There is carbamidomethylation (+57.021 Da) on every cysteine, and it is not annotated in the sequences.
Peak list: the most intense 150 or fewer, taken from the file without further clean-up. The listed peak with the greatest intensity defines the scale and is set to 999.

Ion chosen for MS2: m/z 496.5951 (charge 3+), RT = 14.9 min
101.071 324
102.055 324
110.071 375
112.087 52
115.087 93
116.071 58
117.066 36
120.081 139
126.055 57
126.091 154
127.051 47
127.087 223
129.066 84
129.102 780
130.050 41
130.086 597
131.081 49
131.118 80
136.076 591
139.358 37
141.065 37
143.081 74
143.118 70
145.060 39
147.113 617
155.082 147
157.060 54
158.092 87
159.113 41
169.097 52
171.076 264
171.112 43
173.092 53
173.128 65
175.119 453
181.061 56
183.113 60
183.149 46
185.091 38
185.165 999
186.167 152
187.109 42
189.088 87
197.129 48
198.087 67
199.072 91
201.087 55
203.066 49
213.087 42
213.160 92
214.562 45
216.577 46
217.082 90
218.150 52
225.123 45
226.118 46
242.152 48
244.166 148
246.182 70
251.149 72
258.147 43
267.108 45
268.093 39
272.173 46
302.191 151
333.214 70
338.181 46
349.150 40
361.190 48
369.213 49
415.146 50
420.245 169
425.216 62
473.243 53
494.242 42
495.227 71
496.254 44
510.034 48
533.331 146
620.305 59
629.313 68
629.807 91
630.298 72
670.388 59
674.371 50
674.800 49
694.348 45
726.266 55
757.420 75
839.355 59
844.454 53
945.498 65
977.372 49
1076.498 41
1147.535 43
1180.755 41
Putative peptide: VIQSDTSSHLSSVK
Assignment confidence: high
Runners-up: nothing close
Mods: none
Elemental formula: C62H106N18O24
Precursor mass error: +0.5 ppm
Cleavages seen: 10 of 13
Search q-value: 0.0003
Protein: RNA helicase (PTTT1_LOCUS40866, A0A8J9TUN7)
Measured neutral mass: 1486.763 Da
Order not shown by the fragments: V1-I2, Q3-D5
Explained peaks: 185.165 (a2) | 129.102 (y1-H2O) | 147.113 (y1) | 130.086 (y1-NH3) | 110.071 (imm(H)) | 101.071 (imm(Q)) | 420.245 (y4) | 186.167 (a2 13C) | 533.331 (y5) | 213.160 (b2) | 757.420 (y7) | 246.182 (y2) | 333.214 (y3) | 629.313 (y12-H2O++) | 945.498 (y9) | 425.216 (int. SSHL) | 670.388 (y6) | 844.454 (y8) | 338.181 (int. SHL)

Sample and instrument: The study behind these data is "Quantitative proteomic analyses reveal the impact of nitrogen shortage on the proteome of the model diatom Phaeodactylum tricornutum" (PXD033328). Source organism: Phaeodactylum tricornutum. Experimental condition: strain: Pt1 CCMP2561; material: cells; time: 7 days. The peptides come from proteins digested with trypsin. Setup: Q Exactive HF, HCD.